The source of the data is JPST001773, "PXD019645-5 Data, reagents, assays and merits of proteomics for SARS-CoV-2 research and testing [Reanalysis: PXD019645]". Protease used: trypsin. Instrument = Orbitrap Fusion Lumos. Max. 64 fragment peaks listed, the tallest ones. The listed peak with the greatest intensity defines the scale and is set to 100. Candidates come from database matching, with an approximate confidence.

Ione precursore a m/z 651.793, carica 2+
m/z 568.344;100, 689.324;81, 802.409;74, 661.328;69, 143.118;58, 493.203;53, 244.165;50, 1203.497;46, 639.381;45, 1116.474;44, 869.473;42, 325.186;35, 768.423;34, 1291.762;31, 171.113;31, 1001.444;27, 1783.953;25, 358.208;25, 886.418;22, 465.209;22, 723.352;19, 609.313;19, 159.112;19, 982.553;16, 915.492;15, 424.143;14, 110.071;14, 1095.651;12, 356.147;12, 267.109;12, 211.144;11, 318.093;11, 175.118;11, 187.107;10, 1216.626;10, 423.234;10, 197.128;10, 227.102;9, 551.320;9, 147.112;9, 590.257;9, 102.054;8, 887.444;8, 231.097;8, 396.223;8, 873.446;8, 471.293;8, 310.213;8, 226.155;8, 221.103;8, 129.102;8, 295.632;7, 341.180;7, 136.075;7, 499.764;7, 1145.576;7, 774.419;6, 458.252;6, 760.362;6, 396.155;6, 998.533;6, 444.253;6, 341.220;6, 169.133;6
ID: VSDDYNWTFR
Estimated confidence: confident, 99%
Mods: none | Calculated monoisotopic mass: 1301.5677 Da | Bonds covered: 8 of 9 | Observed mass: 1301.571 Da | Order not fixed by the main ion series: T8-F9
Fragment annotation:
136.075	imm Y
159.112	a2
175.118	y1
187.107	b2
423.234	y3
609.313	y4
723.352	y5
886.418	y6
1001.444	y7
1116.474	y8
1203.497	y9